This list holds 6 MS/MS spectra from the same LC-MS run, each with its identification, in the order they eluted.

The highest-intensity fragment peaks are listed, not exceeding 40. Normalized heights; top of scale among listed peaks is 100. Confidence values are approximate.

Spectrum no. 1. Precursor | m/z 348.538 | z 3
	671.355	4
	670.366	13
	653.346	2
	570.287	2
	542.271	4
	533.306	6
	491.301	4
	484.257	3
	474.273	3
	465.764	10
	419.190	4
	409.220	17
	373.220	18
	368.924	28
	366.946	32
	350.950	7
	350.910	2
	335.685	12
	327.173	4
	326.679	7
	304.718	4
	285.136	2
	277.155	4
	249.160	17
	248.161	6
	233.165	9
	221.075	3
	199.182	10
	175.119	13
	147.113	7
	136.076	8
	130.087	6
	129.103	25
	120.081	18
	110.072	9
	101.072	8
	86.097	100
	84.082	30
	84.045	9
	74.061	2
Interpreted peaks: 74.061 (y1++), 84.045 (immonium E-H2O), 84.082 (immonium K-NH3), 86.097 (immonium L/I), 110.072 (immonium H), 120.081 (immonium F), 129.103 (y1-H2O), 130.087 (y1-NH3), 147.113 (y1), 199.182 (a2), 248.161 (y2), 285.136 (FH internal), 326.679 (y5-H2O++), 327.173 (y5-NH3++), 335.685 (y5++), 409.220 (y6++), 465.764 (y7++), 533.306 (y4), 670.366 (y5)
Suggested sequence: ILFHRETK (very high)
Mods: none; Formula: C48H78N14O12; Share of listed intensity explained: 62%; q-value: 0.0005

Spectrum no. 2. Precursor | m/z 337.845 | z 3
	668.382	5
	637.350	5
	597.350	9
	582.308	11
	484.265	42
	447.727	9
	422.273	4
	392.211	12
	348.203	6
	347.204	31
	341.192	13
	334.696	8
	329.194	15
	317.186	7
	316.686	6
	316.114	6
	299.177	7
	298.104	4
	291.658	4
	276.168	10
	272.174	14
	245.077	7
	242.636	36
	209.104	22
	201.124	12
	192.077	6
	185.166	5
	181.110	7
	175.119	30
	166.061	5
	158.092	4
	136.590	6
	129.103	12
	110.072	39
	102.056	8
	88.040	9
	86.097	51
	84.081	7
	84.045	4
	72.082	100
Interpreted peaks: 72.082 (immonium V), 84.045 (immonium E-H2O), 86.097 (immonium L/I), 88.040 (immonium D), 102.056 (immonium E), 110.072 (immonium H), 158.092 (y1-NH3), 175.119 (y1), 181.110 (HA-CO internal), 201.124 (a2), 209.104 (HA internal), 242.636 (y4++), 245.077 (ED internal), 276.168 (y2), 298.104 (EDA-H2O internal), 299.177 (y5++), 316.114 (EDA internal), 329.194 (y3-H2O), 334.696 (y6++), 347.204 (y3), 392.211 (y7++), 447.727 (y8-H2O++), 484.265 (y4), 597.350 (y5), 668.382 (y6)
Suggested sequence: VEDALHATR (very high)
Mods: none; Formula: C42H70N14O15; Share of listed intensity explained: 82%; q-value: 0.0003

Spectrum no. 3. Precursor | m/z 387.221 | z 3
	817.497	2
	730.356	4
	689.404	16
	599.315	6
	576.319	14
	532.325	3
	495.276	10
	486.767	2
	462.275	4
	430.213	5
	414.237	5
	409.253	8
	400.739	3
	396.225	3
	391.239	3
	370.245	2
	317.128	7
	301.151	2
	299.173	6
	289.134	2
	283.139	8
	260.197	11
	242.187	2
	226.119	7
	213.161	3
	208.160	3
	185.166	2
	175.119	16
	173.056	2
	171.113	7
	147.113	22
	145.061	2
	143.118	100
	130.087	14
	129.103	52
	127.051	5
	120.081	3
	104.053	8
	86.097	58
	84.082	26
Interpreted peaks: 84.082 (immonium K-NH3), 86.097 (immonium L/I), 104.053 (immonium M), 129.103 (y1-H2O), 130.087 (y1-NH3), 143.118 (a2), 145.061 (GD-CO internal), 147.113 (y1), 171.113 (b2), 173.056 (GD internal), 242.187 (y2-H2O), 260.197 (y2), 299.173 (INA internal), 301.151 (GDK internal), 317.128 (NAM internal), 391.239 (y3), 400.739 (y7-NH3++), 409.253 (y7++), 414.237 (IGDK internal), 430.213 (INAM internal), 462.275 (y4), 486.767 (y9-NH3++), 495.276 (y9++), 576.319 (y5), 689.404 (y6), 817.497 (y7)
Suggested sequence: GIGDKINAMLK (very high)
Mods: none; Formula: C50H90N14O15S; Share of listed intensity explained: 85%; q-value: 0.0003

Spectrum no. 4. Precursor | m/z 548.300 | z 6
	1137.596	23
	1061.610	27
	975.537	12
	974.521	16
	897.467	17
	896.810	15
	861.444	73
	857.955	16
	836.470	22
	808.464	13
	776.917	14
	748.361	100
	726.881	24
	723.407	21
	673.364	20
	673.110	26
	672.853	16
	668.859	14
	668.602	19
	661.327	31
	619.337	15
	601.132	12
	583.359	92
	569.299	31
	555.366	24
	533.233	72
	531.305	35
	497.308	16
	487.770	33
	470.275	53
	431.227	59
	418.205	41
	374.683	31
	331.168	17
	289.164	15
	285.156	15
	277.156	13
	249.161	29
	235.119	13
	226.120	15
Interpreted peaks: 235.119 (PH internal), 249.161 (YI-CO internal), 277.156 (YI internal), 285.156 (b3), 289.164 (y3), 331.168 (y6++), 374.683 (y7++), 418.205 (y4), 431.227 (y8++), 487.770 (y9++), 497.308 (PGTIK internal), 533.233 (y5), 569.299 (y10++), 661.327 (y6), 726.881 (y13++), 748.361 (y7), 861.444 (y8), 896.810 (y24+++), 974.521 (y9), 1137.596 (y10)
Suggested sequence: GQVLAKPGTIKPHTKFESEVYILSKDEGGR (high)
Mods: none; Formula: C147H238N40O45; Share of listed intensity explained: 58%; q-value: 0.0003

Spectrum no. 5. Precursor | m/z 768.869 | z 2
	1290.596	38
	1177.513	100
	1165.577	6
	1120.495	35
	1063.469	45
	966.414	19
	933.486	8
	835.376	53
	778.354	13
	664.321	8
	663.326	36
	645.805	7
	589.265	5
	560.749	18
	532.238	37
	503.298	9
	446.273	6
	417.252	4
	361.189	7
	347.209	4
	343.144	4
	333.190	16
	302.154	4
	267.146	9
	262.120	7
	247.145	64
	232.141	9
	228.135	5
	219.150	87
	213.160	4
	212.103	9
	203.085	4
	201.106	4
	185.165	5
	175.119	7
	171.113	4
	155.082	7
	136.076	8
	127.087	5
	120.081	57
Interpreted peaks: 120.081 (immonium F), 127.087 (GP-CO internal), 155.082 (GP internal), 171.113 (IG internal), 175.119 (y1), 185.165 (VI-CO internal), 212.103 (GGP internal), 213.160 (VI internal), 219.150 (a2), 228.135 (IGG internal), 232.141 (y2), 247.145 (b2), 333.190 (y3), 343.144 (GGPM internal), 417.252 (b4), 446.273 (y4), 503.298 (y5), 532.238 (y10++), 560.749 (y11++), 589.265 (y12++), 645.805 (y13++), 663.326 (y6), 778.354 (y7), 835.376 (y8), 966.414 (y9), 1063.469 (y10), 1120.495 (y11), 1177.513 (y12), 1290.596 (y13)
Suggested sequence: FVIGGPMGDC[+57.0215]GLTGR (very high)
Mods: carbamidomethylation on C10; Formula: C65H105N19O20S2; Share of listed intensity explained: 91%; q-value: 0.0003

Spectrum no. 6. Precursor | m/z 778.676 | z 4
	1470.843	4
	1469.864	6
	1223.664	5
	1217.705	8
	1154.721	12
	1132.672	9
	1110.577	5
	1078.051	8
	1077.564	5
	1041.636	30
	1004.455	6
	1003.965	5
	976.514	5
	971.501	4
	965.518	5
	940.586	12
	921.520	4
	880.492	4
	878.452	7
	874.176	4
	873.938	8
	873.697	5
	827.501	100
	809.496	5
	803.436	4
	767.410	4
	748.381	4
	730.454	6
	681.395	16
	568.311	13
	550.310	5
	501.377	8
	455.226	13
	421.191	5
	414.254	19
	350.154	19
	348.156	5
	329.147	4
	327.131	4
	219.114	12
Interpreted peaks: 219.114 (AF internal), 327.131 (PND internal), 329.147 (AEQ internal), 348.156 (FAE internal), 350.154 (b3), 414.254 (y7++), 421.191 (b4), 455.226 (PNDK internal), 501.377 (y4), 568.311 (PNDKL internal), 681.395 (PNDKLL internal), 730.454 (y6), 809.496 (y7-H2O), 827.501 (y7), 921.520 (y25+++), 940.586 (y8), 1041.636 (y9), 1078.051 (b20-NH3++), 1154.721 (y10), 1217.705 (y22++), 1469.864 (y13)
Suggested sequence: MAFAEQGITELSKHVDSLITIPNDKLLK (high)
Mods: none; Formula: C139H231N35O43S; Share of listed intensity explained: 76%; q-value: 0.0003

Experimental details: Digest: trypsin. Peptides were fragmented with HCD and the spectra were recorded on Q Exactive.